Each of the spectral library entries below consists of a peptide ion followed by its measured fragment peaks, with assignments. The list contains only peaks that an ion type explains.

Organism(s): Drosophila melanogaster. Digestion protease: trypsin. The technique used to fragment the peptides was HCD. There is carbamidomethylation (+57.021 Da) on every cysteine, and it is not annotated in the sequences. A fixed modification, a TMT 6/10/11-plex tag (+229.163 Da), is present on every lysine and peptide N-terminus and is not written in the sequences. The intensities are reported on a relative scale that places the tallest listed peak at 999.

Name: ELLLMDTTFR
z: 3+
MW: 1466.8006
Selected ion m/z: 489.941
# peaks
472.2978 ; intensité 999 b2
585.3823 ; intensité 925 b3
359.2132 ; intensité 601 b1
639.3105 ; intensité 379 y5
524.2835 ; intensité 331 y4
175.1192 ; intensité 251 y1
770.3509 ; intensité 244 y6
698.4663 ; intensité 207 b4
444.3027 ; intensité 198 a2
120.0810 ; intensité 158 imm F
557.3875 ; intensité 150 a3
305.1612 ; intensité 145 y2-NH3
331.2183 ; intensité 109 a1
230.1701 ; intensité 106 tag ion
423.2360 ; intensité 102 y3
158.0925 ; intensité 93 y1-NH3
221.1287 ; intensité 87 internal TF-CO
322.1878 ; intensité 78 y2
621.3004 ; intensité 70 y5-H2O
300.1194 ; intensité 68 internal DTT-H2O
247.0749 ; intensité 65 internal MD
883.4351 ; intensité 50 y7
752.3404 ; intensité 50 y6-H2O
406.2080 ; intensité 38 y3-NH3
670.4701 ; intensité 34 a4
249.1234 ; intensité 33 internal TF
199.0715 ; intensité 33 internal DT-H2O
112.0872 ; intensité 30 imm R-NH3
506.2737 ; intensité 29 y4-H2O
189.0874 ; intensité 28 internal DT-CO
217.0819 ; intensité 22 internal DT
622.2848 ; intensité 17 y5-NH3
219.0800 ; intensité 16 internal MD-CO
507.2564 ; intensité 14 y4-NH3
865.4248 ; intensité 13 y7-H2O
318.1288 ; intensité 12 internal DTT
944.5312 ; intensité 10 b6
END
Confidence in the match: almost certain

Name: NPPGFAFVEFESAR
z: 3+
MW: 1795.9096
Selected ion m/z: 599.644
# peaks
120.0811 ; intensité 999 imm F
344.2139 ; intensité 192 b1
230.1705 ; intensité 145 tag ion
595.3415 ; intensité 143 b4
175.1194 ; intensité 142 y1
738.3435 ; intensité 91 y6
609.3005 ; intensité 91 y5
333.1888 ; intensité 87 y3
742.4093 ; intensité 84 b5
813.4451 ; intensité 72 b6
158.0930 ; intensité 61 y1-NH3
249.1241 ; intensité 52 internal EF-CO
462.2320 ; intensité 49 y4
441.2679 ; intensité 47 b2
277.1190 ; intensité 43 internal EF
229.1189 ; intensité 41 internal VE
219.1495 ; intensité 38 internal FV-CO
714.4152 ; intensité 38 a5
219.1136 ; intensité 33 internal FA
201.1238 ; intensité 33 internal VE-CO
837.4127 ; intensité 28 y7
191.1180 ; intensité 27 internal FA-CO
159.0766 ; intensité 24 internal SA
316.2189 ; intensité 23 a1
470.2415 ; intensité 22 internal PPGFA
217.0821 ; intensité 21 internal ES
399.2034 ; intensité 21 internal PPGF
259.1082 ; intensité 20 internal EF-H2O
316.1632 ; intensité 18 y3-NH3
246.1573 ; intensité 18 y2
785.4518 ; intensité 18 a6
229.1294 ; intensité 18 y2-NH3
960.5185 ; intensité 14 b7
112.0873 ; intensité 14 imm R-NH3
189.0874 ; intensité 14 internal ES-CO
199.0711 ; intensité 13 internal ES-H2O
592.2740 ; intensité 13 y5-NH3
567.3472 ; intensité 13 a4
247.1445 ; intensité 12 internal FV
302.1510 ; intensité 12 internal PGF
END
Confidence in the match: almost certain

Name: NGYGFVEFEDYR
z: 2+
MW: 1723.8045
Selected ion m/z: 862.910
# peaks
338.1821 ; intensité 999 y2
175.1191 ; intensité 560 y1
230.1703 ; intensité 543 tag ion
136.0758 ; intensité 489 imm Y
120.0811 ; intensité 357 imm F
321.1555 ; intensité 213 y2-NH3
621.3206 ; intensité 213 b4
158.0927 ; intensité 212 y1-NH3
344.2130 ; intensité 209 b1
768.3875 ; intensité 159 b5
401.2346 ; intensité 141 b2
740.3942 ; intensité 116 a5
536.3027 ; intensité 109 a3
249.1235 ; intensité 107 internal EF-CO
277.1182 ; intensité 99 internal EF
112.0873 ; intensité 93 imm R-NH3
316.2181 ; intensité 81 a1
867.4555 ; intensité 69 b6
102.0555 ; intensité 69 imm E
564.2983 ; intensité 58 b3
221.0920 ; intensité 55 internal GY
373.2401 ; intensité 53 a2
205.0974 ; intensité 47 internal GF
229.1181 ; intensité 47 internal VE
278.1134 ; intensité 47 internal GYG
996.4990 ; intensité 44 b7
245.0767 ; intensité 44 internal ED
304.1655 ; intensité 38 internal GFV
425.1792 ; intensité 34 internal GYGF
END
Confidence in the match: almost certain

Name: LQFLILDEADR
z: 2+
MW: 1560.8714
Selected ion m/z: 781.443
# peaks
230.1703 ; intensité 999 tag ion
175.1191 ; intensité 489 y1
343.2544 ; intensité 233 b1
471.3136 ; intensité 185 b2
273.1194 ; intensité 180 y2-NH3
618.3818 ; intensité 172 b3
731.4650 ; intensité 166 b4
158.0927 ; intensité 148 y1-NH3
315.2596 ; intensité 127 a1
490.2264 ; intensité 126 y4
102.0554 ; intensité 108 imm E
112.0873 ; intensité 94 imm R-NH3
END
Confidence in the match: almost certain

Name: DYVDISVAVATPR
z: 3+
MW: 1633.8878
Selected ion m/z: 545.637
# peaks
722.3578 ; intensité 999 b4
614.3639 ; intensité 399 y6
904.4627 ; intensité 349 b6-H2O
230.1705 ; intensité 344 tag ion
508.2607 ; intensité 256 b2
444.2578 ; intensité 251 y4
255.1456 ; intensité 229 y2-NH3
543.3268 ; intensité 222 y5
175.1194 ; intensité 212 y1
607.3310 ; intensité 211 b3
136.0760 ; intensité 199 imm Y
922.4743 ; intensité 136 b6
800.4633 ; intensité 135 y8
345.1983 ; intensité 126 b1
835.4399 ; intensité 120 b5
713.4335 ; intensité 102 y7
272.1723 ; intensité 96 y2
373.2204 ; intensité 79 y3
480.2683 ; intensité 73 a2
270.1453 ; intensité 54 internal ATP
426.2476 ; intensité 49 y4-H2O
112.0872 ; intensité 44 imm R-NH3
258.1459 ; intensité 39 internal SVA
356.1934 ; intensité 37 y3-NH3
242.1505 ; intensité 35 internal AVA
158.0928 ; intensité 35 y1-NH3
1092.5839 ; intensité 31 b8
894.4747 ; intensité 28 a6
END
Confidence in the match: almost certain

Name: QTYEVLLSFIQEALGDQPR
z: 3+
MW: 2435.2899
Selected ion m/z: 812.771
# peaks
751.3835 ; intensité 999 b4
850.4529 ; intensité 918 b5
120.0811 ; intensité 400 imm F
963.5364 ; intensité 371 b6
272.1717 ; intensité 334 y2
400.2303 ; intensité 320 y3
572.2802 ; intensité 283 y5
255.1452 ; intensité 267 y2-NH3
1145.6426 ; intensité 190 b8-H2O
230.1705 ; intensité 180 tag ion
756.4014 ; intensité 177 y7
158.0925 ; intensité 169 y1-NH3
175.1192 ; intensité 160 y1
822.4575 ; intensité 156 a5
1126.5892 ; intensité 155 y10
358.2295 ; intensité 155 b1
622.3392 ; intensité 139 b3
101.0715 ; intensité 114 imm Q
END
Confidence in the match: almost certain